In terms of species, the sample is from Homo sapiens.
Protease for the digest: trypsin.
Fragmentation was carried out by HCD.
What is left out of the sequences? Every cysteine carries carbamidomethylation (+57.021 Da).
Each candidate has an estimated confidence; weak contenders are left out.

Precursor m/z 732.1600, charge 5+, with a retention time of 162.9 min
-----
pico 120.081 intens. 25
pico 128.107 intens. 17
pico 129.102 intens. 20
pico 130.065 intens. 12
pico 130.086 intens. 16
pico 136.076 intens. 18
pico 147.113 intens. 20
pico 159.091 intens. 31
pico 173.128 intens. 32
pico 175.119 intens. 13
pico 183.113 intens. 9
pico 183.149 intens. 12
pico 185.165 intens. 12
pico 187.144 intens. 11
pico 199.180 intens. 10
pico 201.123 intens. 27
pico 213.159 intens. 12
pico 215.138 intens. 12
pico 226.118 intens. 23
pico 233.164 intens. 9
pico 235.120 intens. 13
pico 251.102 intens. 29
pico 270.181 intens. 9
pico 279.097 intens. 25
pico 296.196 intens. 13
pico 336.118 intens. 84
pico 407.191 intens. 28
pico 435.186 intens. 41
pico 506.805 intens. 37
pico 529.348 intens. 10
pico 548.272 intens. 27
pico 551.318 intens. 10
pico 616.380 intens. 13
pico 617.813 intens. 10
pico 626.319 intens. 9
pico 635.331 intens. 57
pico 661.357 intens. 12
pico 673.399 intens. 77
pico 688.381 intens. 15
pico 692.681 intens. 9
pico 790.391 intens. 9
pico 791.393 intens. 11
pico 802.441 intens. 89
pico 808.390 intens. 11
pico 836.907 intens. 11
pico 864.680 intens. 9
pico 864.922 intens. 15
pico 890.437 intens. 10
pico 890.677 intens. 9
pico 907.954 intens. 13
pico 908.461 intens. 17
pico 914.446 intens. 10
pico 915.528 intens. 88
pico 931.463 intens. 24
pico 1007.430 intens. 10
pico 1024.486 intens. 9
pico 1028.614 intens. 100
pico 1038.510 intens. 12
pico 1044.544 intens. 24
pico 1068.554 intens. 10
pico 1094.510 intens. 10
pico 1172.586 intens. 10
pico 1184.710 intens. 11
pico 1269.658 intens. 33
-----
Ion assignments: 147.11 is y1 | 551.32 is y5 | 688.38 is y6 | 931.46 is y8 | 1044.54 is y9 | 1269.66 is y11 | 635.33 is y11++ | 864.92 is y15++ | 1038.51 is y18++ | 692.68 is y18+++ | 201.12 is b2 | 791.39 is b13++ | 129.10 is y1-H2O | 130.09 is y1-NH3 | 914.45 is y8-NH3 | 626.32 is y11-H2O++ | 183.11 is b2-H2O | 296.20 is b3-H2O | 173.13 is a2 | 120.08 is F immonium | 159.09 is W immonium
Plausible peptides:
1. VTLFLHN(+0.98)NEVFHEPHIADSWPQLQDHFSAVK (prob. 0.30)
2. VTLFLHNN(+0.98)EVFHEPHIADSWPQLQDHFSAVK (prob. 0.30)
3. VTLFLHNNEVFHEPHIADSWPQLQDHFSAVK at M+1 (prob. 0.25)
Species: Homo sapiens | Measured neutral mass: 3655.764 Da